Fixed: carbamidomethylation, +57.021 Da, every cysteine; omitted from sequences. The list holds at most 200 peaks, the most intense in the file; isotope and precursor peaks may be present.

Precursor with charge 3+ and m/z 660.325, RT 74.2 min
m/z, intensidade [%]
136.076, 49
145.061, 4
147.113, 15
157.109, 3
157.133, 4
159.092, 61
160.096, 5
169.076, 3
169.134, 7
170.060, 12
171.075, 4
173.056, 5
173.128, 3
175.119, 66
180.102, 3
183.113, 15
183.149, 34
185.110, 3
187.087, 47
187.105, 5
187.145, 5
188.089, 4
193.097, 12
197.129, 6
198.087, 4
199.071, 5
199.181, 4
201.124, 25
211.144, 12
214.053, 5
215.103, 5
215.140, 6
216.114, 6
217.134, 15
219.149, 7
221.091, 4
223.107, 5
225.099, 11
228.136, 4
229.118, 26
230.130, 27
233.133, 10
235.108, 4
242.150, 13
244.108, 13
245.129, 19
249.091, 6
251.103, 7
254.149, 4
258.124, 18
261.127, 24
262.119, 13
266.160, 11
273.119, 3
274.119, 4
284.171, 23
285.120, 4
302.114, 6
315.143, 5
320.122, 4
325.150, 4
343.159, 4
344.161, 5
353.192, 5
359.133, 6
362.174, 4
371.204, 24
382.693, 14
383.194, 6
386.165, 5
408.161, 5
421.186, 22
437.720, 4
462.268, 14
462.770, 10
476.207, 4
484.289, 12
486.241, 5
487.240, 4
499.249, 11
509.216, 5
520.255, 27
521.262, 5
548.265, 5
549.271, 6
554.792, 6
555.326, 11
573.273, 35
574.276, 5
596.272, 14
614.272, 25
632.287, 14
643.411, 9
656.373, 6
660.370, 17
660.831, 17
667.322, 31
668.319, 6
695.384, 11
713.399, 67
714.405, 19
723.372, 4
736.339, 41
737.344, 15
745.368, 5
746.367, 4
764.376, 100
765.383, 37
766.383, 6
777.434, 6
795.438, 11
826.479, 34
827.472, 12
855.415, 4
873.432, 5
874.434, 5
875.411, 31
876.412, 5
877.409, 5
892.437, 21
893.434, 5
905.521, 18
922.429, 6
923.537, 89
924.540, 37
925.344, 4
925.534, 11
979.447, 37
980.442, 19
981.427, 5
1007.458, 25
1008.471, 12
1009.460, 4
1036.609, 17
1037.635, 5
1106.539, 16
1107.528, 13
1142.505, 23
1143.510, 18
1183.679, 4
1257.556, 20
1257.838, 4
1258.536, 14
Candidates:
- LDTGSGTLQVDQPFVMDR [99%]
Modifications: none
Theoretical neutral mass: 1977.9466 Da
Intensity explained: 28%
Bond coverage: 11 of 17
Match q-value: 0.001
Taxon: Dreissena polymorpha
Measured neutral mass: 1977.953 Da
Peak labels:
| m/z | ion |
|---|---|
| 764.376 | y6 |
| 175.119 | y1 |
| 765.383 | y6 13C |
| 875.411 | y7-NH3 |
| 667.322 | y5 |
| 520.255 | y4 |
| 229.118 | b2 |
| 1007.458 | y8 |
| 614.272 | b7-H2O |
| 201.124 | a2 |
| 421.186 | y3 |
| 892.437 | y7 |
| 1106.539 | y9 |
| 382.693 | y6++ |
| 632.287 | b7 |
| 766.383 | y6 13C2 |
| 668.319 | y5 13C |
| 383.194 | y6++ 13C |
| 877.409 | y7-NH3 13C2 |
| 874.434 | y7-H2O |
| 745.368 | b8 |
| 876.412 | y7-NH3 13C |
| 521.262 | y4 13C |
| 893.434 | y7 13C |
| 873.432 | b9 |
| 855.415 | b9-H2O |
| 746.367 | b8 13C |
| 343.159 | int. QVD |
| 437.720 | y7-H2O++ |
| 273.119 | y2-NH3 |
| 157.109 | y1-H2O |
Probably co-isolated: GDFNTM(ox)LM(ox)LPLGTALSHK, charge 3, m/z 660.00; its peaks: y1 147.113, b2 173.056, y2 284.171, b3 320.122, y3 371.204, y4 484.289, y5 555.326, y6 656.373, y7 713.399, y8 826.479, y9 923.537, y10 1036.609

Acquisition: The biological material was derived from Dreissena polymorpha. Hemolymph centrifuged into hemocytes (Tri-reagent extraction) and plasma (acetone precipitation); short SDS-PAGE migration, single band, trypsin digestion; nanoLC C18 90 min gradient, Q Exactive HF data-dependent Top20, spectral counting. The protease used was trypsin. Measurements were performed with Q Exactive HF as the instrument.